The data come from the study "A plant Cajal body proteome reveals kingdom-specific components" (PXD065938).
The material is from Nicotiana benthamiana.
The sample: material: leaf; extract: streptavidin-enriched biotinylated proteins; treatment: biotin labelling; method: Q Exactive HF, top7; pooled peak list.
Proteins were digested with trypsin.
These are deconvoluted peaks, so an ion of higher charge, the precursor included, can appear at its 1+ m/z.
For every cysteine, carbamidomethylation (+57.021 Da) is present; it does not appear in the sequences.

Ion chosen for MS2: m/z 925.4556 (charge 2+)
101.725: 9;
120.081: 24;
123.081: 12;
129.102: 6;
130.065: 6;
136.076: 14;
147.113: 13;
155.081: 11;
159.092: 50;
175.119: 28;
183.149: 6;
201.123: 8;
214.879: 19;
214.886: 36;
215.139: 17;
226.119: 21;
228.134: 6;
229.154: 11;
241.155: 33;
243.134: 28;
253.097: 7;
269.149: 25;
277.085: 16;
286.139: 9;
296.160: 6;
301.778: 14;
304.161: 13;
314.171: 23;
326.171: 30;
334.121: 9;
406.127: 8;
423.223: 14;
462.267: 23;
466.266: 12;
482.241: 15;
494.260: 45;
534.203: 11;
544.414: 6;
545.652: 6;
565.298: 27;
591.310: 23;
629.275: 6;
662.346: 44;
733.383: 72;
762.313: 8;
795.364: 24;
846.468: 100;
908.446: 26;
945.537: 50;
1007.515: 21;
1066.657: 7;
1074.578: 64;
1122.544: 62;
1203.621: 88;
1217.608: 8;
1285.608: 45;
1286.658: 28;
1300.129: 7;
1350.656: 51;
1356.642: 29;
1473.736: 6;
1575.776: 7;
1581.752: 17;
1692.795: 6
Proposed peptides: {"EIAWM(ox)EEVLAAESSLR": 0.99}
Modifications: oxidation on M5; Chemical formula: C80H128N20O28S; Theoretical neutral mass: 1848.8928 Da; Error: +2.1 ppm; Bonds covered: 12 of 15; Order not fixed by the main ion series: E1-I2, S13-L15
Peak annotations: y8 at 846.468, y11 at 1203.621, y7 at 733.383, y10 at 1074.578, y12 at 1350.656, imm. W at 159.092, y9 at 945.537, y6 at 662.346, y1 at 175.119, y12-64 at 1286.658, b2 at 243.134, y5 at 591.310, b3 at 314.171, y4 at 462.267, a2 at 215.139, internal-M(ox)E at 277.085, b4-18 at 482.241, internal-AWM(ox)E at 534.203, internal-WM(ox) at 334.121, internal-SL at 201.123, internal-M(ox)EE at 406.127, b3-18 at 296.160, b5-18 at 629.275